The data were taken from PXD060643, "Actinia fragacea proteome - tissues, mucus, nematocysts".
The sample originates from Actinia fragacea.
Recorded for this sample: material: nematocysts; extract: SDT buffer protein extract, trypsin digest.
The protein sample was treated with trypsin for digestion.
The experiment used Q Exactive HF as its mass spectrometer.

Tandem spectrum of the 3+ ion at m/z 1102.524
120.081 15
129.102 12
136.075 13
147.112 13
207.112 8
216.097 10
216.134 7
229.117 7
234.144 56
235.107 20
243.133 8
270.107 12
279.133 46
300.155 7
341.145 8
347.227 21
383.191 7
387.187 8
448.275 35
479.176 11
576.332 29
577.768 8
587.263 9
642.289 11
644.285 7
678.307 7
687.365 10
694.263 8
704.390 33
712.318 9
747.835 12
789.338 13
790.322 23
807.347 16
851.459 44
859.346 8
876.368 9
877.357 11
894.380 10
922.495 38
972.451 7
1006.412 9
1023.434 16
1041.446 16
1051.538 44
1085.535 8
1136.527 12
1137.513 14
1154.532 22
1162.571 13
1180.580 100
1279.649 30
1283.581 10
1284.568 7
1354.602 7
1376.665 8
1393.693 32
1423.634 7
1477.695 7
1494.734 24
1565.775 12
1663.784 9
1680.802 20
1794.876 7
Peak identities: 120.081 is immonium F; 129.102 is y(1)-H2O; 136.075 is immonium Y; 147.112 is y(1); 207.112 is a(2); 216.097 is internal-TN; 216.134 is y(2)-H2O; 229.117 is internal-LD; 234.144 is y(2); 235.107 is b(2); 243.133 is internal-IE; 300.155 is internal-ALD; 347.227 is y(3); 387.187 is internal-SALD; 448.275 is y(4); 576.332 is y(5); 687.365 is y(6)-NH3; 694.263 is b(6); 704.390 is y(6); 789.338 is b(7)-H2O; 790.322 is b(7)-NH3; 807.347 is b(7); 851.459 is y(7); 876.368 is b(8)-H2O; 877.357 is b(8)-NH3; 894.380 is b(8); 922.495 is y(8); 1023.434 is b(9)-H2O; 1041.446 is b(9); 1051.538 is y(9); 1136.527 is b(10)-H2O; 1137.513 is b(10)-NH3; 1154.532 is b(10); 1162.571 is y(10)-H2O; 1180.580 is y(10); 1279.649 is y(11); 1283.581 is b(11); 1354.602 is b(12); 1376.665 is y(12)-NH3; 1393.693 is y(12); 1423.634 is b(13)-H2O; 1494.734 is y(13); 1565.775 is y(14); 1663.784 is y(15)-NH3; 1680.802 is y(15)
Potential peptides: {"YAEENSLSFIEASALDATNVEEAFQQTISK": 0.99}
PTMs: none
Formula: C144H221N35O54
Intensity explained: 81%
Bonds covered: 23 of 29
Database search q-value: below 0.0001
Precursor neutral mass: 3304.550 Da